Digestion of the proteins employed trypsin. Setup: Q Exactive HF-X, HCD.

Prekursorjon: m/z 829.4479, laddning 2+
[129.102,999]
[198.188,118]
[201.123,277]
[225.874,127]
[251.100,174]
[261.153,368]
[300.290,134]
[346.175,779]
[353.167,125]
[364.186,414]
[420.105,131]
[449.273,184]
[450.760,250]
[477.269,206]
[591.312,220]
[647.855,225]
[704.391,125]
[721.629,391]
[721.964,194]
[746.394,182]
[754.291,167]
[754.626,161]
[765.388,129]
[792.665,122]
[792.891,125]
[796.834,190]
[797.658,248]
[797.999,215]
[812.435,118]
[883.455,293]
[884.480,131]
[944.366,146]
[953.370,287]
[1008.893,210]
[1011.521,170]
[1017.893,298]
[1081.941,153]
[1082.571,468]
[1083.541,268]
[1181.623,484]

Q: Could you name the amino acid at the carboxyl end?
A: The residue is lysine (K).

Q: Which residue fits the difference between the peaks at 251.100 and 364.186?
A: A residue mass of 113.084, that of leucine or isoleucine (L/I), matches the observed gap of 113.086.

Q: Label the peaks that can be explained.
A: 261.153 is y3; 746.394 is y7; 883.455 is y8; 1011.521 is y9; 1082.571 is y10; 1181.623 is y11; 591.312 is y11(2+); 647.855 is y12(2+); 704.391 is y13(2+); 251.100 is b2; 364.186 is b3; 477.269 is b4; 129.102 is y1-18; 346.175 is b3-18; 449.273 is a4; 201.123 is int. SL

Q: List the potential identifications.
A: YSLIVAQHVEKEGGK
Assignment confidence: 99%

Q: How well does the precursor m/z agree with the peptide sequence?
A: Calc. m/z 829.4490, error -1.4 ppm.